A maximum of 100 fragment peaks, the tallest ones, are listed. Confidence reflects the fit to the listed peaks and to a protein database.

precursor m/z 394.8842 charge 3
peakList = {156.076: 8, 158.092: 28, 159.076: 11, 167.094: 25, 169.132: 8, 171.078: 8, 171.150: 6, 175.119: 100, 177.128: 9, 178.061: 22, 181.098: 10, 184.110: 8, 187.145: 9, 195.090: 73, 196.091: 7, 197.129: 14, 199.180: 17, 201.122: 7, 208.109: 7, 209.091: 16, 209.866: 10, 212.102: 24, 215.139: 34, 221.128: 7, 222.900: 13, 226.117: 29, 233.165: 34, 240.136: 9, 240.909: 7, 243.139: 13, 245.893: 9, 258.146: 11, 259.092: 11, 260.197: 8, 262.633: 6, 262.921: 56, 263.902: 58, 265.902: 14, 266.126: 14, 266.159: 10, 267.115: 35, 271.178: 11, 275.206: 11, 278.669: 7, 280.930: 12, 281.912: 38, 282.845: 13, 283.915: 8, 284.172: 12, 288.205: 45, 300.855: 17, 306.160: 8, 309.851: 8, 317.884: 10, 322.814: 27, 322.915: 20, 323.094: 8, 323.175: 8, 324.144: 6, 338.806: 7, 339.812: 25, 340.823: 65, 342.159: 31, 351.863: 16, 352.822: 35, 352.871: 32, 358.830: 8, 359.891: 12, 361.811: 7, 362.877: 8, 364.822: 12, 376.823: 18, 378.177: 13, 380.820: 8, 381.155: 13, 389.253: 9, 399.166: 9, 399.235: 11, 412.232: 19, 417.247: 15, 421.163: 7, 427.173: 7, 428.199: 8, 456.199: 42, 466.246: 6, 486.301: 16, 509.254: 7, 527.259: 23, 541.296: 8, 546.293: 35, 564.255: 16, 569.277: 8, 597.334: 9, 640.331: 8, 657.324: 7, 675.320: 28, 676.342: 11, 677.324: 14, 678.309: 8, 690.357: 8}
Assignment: GHFNIQPNKK
Estimated confidence: probable, 90%
Competing matches: none found
Elemental formula: C53H83N17O14
Cleavages seen: 7 of 9
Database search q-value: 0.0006
Source protein: NADH-cytochrome b5 reductase 1 (CYB5R1, Q9UHQ9)
Position in protein: 159-168
Explained peaks:
a2: 167.09
b2: 195.09
y2: 275.21
b3-H2O: 324.14
b3: 342.16
y3: 389.25
b4: 456.20
y4: 486.30
b5: 569.28
y5-NH3: 597.33

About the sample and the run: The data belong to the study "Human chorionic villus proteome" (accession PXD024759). Material from Homo sapiens was analysed. Sample conditions: material: chorionic villus. Proteins were subjected to digestion with trypsin. Measurements were performed with Q Exactive as the instrument.